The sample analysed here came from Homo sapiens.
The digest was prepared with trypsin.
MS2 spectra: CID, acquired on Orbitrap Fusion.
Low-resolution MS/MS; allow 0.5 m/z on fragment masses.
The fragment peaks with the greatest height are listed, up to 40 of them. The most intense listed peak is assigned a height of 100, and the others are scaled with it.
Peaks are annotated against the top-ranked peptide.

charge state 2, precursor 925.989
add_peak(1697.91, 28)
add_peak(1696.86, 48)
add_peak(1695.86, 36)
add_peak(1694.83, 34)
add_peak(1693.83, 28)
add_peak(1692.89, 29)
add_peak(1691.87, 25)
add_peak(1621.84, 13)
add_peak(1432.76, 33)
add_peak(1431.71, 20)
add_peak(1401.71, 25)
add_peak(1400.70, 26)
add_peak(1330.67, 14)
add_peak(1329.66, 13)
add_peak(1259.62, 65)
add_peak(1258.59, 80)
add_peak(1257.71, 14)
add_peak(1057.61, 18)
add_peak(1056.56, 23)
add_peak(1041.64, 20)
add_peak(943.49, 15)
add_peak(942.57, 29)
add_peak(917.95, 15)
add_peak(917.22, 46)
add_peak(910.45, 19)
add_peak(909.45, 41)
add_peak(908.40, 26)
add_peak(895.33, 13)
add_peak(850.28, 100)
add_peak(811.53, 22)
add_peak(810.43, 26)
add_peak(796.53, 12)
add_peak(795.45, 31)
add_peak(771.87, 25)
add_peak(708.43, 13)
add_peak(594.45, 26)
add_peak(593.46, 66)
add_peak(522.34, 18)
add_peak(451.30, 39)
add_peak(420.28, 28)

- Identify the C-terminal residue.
  K (lysine).

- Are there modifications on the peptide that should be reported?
  Yes, a TMTpro tag on the N-terminus and a TMTpro tag on K12.

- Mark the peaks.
  - b1, 420.28
- y1, 451.30
- y2, 522.34
- y3, 593.46
- y4, 708.43
- y5, 795.45
- y5+i, 796.53
- b5, 810.43
- b6, 909.45
- b6+i, 910.45
- parent-H2O²⁺, 917.22
- y6, 942.57
- y6+i, 943.49
- y7, 1041.64
- b7, 1056.56
- b7+i, 1057.61
- y9, 1257.71
- b9, 1258.59
- b9+i, 1259.62
- b10, 1329.66
- b10+i, 1330.67
- b11, 1400.70
- b11+i, 1401.71
- y11, 1431.71

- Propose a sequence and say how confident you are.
  (+304.21)-DSSSEVFSDAAK(+304.21) (prob. 99%)

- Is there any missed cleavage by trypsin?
  None were missed.

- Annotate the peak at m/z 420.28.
  Ion b1 is the peak at m/z 420.28: the first residue (D), charge 1+.